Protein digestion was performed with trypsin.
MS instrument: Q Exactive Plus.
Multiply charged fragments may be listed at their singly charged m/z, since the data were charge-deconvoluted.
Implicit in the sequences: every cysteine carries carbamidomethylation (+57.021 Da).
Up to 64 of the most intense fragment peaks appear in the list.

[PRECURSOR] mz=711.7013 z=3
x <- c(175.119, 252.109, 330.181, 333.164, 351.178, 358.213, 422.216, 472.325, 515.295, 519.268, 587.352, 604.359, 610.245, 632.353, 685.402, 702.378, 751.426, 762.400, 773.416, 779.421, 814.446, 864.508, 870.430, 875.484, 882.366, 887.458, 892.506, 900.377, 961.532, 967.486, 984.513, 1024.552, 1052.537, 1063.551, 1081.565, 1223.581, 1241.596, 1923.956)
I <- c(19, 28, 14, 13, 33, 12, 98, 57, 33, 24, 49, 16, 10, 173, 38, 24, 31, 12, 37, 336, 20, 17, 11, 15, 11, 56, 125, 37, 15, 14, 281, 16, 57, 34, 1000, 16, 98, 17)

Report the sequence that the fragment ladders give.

The precursor at m/z 711.7013, charge 3+, has a neutral mass of 2132.082 Da.

Starting from water plus a proton (19.018), the y series reads from the C-terminus:
y1 175.119: +156.101 = R
y? 472.325: +297.206 = an unread stretch
y? 587.352: +115.027 = D
y? 702.378: +115.026 = D
y? 773.416: +71.038 = A
y? 887.458: +114.042 = N
y? 984.513: +97.055 = P
y? 1081.565: +97.052 = P
y? 1241.596: +160.031 = C(+57.02)
Last y ion to whole peptide (MH+): 891.49 = an unread stretch

b series | from N-terminus | start H+ (1.007):
b2 252.109: +251.102 = a mass that would fit H + N
b3 351.178: +99.069 = V
b4 422.216: +71.038 = A
b5 519.268: +97.052 = P
b6 632.353: +113.085 = L/I
b7 779.421: +147.068 = F
b8 892.506: +113.085 = L/I
b9 1052.537: +160.031 = C(+57.02)

These steps get as far as <gap 251.102>VAPLFLCPPNADD<gap 297.206>R, leaving the gaps open. Any L could be I.

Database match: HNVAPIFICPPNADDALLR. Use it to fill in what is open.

HN weighs 251.102, for the gap of 251.102.
ALL weighs 297.205, for the gap of 297.206.
Its calculated mass is 2132.084 Da, and the precursor gives 2132.082.

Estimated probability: 0.99
Peak annotations: 175.12 [y1], 252.11 [b2], 333.16 [b3-H2O], 351.18 [b3], 358.21 [int(PIF)], 422.22 [b4], 472.33 [y4], 519.27 [b5], 587.35 [y5], 604.36 [a6], 610.25 [int(PPNADD)], 632.35 [b6], 702.38 [y6], 751.43 [a7], 762.40 [b7-NH3], 773.42 [y7], 779.42 [b7], 864.51 [a8], 870.43 [y8-NH3], 875.48 [b8-NH3], 887.46 [y8], 892.51 [b8], 967.49 [y9-NH3], 984.51 [y9], 1052.54 [b9], 1063.55 [y10-H2O], 1081.57 [y10], 1223.58 [y11-H2O], 1241.60 [y11]